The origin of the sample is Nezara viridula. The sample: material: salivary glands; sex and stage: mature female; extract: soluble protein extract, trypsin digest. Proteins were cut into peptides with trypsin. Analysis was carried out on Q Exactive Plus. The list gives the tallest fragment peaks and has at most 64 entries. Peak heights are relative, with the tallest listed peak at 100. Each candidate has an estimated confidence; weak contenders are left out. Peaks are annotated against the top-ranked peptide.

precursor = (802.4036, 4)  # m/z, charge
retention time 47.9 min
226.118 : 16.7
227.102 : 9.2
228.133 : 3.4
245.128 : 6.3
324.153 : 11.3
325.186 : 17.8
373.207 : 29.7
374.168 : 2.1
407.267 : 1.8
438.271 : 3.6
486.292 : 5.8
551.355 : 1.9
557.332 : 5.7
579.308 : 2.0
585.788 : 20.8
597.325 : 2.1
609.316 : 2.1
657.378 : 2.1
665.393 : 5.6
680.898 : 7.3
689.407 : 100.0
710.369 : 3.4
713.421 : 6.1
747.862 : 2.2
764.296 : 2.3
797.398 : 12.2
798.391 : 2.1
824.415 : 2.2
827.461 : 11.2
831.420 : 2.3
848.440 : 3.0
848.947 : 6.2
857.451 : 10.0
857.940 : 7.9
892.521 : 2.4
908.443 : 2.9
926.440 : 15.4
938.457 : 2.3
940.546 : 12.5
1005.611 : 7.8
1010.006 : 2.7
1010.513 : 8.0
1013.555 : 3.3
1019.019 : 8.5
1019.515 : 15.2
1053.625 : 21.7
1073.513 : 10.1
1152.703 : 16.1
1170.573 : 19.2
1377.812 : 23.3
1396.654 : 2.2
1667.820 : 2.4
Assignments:
y3 +FLK 407.267
y5 +SD 609.316
y6 +T 710.369
y7 +S 797.398
y8 +E 926.440
y9 +F 1073.513
y10 +P 1170.573
y10^2 585.788
y12 +PE 1396.654
b5 597.325
b15^2 857.451
b18^2 +PPE 1019.019
y8-H2O 908.443
b5-H2O 579.308
b15-H2O^2 848.440
b15-NH3^2 848.947
b18-H2O^2 1010.006
b18-NH3^2 1010.513
internal PEP 324.153
internal EPF 374.168
b18^2 M+1 1019.515
First choice: EIKPEPESFGFNKPLPPEPFESTSDFLK
Conf.: fairly high
Mods: none
Mass error: -0.2 ppm
Matched intensity: 32%
Backbone bonds with an ion: 10 of 27
Source protein: Reticulon-like protein (NEZAVI_LOCUS14993, A0A9P0MWU2)
Position in protein: 116-143
Neutral mass: 3205.585 Da